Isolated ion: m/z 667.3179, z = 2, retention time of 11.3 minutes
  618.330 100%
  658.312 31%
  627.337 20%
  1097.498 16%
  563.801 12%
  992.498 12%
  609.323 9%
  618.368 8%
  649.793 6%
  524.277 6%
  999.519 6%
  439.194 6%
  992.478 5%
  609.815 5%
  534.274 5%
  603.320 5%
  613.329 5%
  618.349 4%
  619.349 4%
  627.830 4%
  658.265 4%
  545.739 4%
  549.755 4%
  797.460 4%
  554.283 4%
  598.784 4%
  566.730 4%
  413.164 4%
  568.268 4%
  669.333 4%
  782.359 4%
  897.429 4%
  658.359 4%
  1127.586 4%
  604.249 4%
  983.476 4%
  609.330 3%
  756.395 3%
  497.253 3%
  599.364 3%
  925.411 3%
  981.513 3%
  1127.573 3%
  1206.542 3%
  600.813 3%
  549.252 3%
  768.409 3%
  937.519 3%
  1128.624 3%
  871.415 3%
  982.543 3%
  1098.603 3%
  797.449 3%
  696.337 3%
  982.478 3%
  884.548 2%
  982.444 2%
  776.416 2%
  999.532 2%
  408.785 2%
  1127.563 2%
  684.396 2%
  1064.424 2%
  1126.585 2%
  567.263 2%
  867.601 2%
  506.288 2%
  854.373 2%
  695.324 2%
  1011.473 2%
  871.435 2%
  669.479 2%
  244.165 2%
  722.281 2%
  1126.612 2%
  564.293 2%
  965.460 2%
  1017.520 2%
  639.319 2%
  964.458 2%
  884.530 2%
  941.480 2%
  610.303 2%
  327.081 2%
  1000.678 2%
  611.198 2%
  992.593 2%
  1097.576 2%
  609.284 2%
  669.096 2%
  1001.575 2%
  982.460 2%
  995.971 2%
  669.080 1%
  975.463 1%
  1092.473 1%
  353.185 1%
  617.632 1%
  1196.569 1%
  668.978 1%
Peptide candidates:
#1 HVDSLSQRS(ph)PK - almost certain, 99%
Modifications: phosphorylation on S9 | Calculated monoisotopic mass: 1332.6187 Da | Precursor mass error: +1.9 ppm | Explained intensity: 45% | Cleavages seen: 8 of 10 | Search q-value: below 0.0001 | Precursor neutral mass: 1332.621 Da | Stretches of unproven order: R8-S9, P10-K11
Annotation: y2 244.17; b4 439.19; b5-H2O 534.27; b9++ 545.74; y9++ 549.25; y4 567.26; y10++ 598.78; prec-H3PO4++ 618.33; b6 639.32; prec-H2O++ 658.31; y5 695.32; y6 782.36; y7-H3PO4 797.46; y8-H2O 964.46; y8-H2O isotope 965.46; y8 982.48; b9-H3PO4 992.50; y9-H3PO4 999.52; y9 1097.50; y10-H3PO4 1098.60; y10 1196.57

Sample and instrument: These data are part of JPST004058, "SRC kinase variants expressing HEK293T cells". This sample is of Homo sapiens origin. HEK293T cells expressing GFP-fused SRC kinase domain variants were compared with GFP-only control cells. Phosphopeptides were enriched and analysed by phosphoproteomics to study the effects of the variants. Sample details: strain: HEK293T; material: cell lysate; extract: TiO2 phosphopeptide enrichment. Proteins were cut into peptides with trypsin.